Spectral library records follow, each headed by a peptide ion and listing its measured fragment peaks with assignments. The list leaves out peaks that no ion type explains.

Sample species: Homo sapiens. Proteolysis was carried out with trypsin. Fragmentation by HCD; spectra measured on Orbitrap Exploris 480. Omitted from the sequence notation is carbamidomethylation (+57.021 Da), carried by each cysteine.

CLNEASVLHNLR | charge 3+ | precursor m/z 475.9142
158.093(0.094) "y(1)-NH3"
175.119(0.688) "y(1)"
246.128(1.000) "a(2)"
270.154(0.177) "y(4)++"
274.122(0.135) "b(2)"
288.203(0.097) "y(2)"
315.130(0.144) "int NEA"
326.699(0.118) "y(5)++"
402.246(0.198) "y(3)"
419.748(0.107) "y(7)++"
455.266(0.115) "y(8)++"
503.737(0.114) "b(9)-H2O++"
539.313(0.404) "y(4)"
568.299(0.084) "y(10)-NH3++"
576.812(0.140) "y(10)++"
652.391(0.472) "y(5)"
751.463(0.144) "y(6)"
838.490(0.336) "y(7)"
909.527(0.237) "y(8)"
Confidence: very high, 99%